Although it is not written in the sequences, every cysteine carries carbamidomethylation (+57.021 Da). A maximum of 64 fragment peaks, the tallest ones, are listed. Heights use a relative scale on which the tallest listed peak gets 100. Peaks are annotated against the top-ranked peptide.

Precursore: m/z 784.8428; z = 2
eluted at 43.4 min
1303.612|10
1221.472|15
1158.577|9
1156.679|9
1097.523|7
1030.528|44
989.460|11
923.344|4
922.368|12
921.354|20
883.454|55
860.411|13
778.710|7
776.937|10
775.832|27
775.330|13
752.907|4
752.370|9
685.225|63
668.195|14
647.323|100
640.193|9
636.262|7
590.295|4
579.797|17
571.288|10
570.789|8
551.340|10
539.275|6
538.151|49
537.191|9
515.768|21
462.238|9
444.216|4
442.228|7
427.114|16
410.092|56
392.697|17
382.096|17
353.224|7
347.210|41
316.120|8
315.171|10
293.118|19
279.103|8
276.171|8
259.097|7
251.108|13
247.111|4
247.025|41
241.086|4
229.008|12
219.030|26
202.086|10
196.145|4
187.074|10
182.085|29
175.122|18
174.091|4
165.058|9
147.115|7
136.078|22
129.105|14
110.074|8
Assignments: {"y1 +R": 175.12, "y2 +T": 276.17, "y3 +A": 347.21, "y4 +D": 462.24, "y5 +Q": 590.30, "y6 +G": 647.32, "y7++ +H": 392.70, "y8 +V": 883.45, "y8++": 442.23, "y9 +F": 1030.53, "y9++": 515.77, "y10 +Q": 1158.58, "y10++": 579.80, "y10-H2O++": 570.79, "y10-NH3++": 571.29, "Imm-H": 110.07, "Imm-Y": 136.08}
Plausible peptides:
  SCYQFVHGQDATR	very strong, 98%
Modifications: only the fixed ones | Theoretical neutral mass: 1567.6838 Da | Mass error: -8.1 ppm | Matched intensity: 37% | Cleavages seen: 10 of 12 | Source protein: Neuronal PAS domain-containing protein 1 (NPAS1, Q99742) | Organism: Homo sapiens

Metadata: Material from Homo sapiens was analysed. The peptides come from proteins digested with trypsin. Note that fragmentation was by HCD.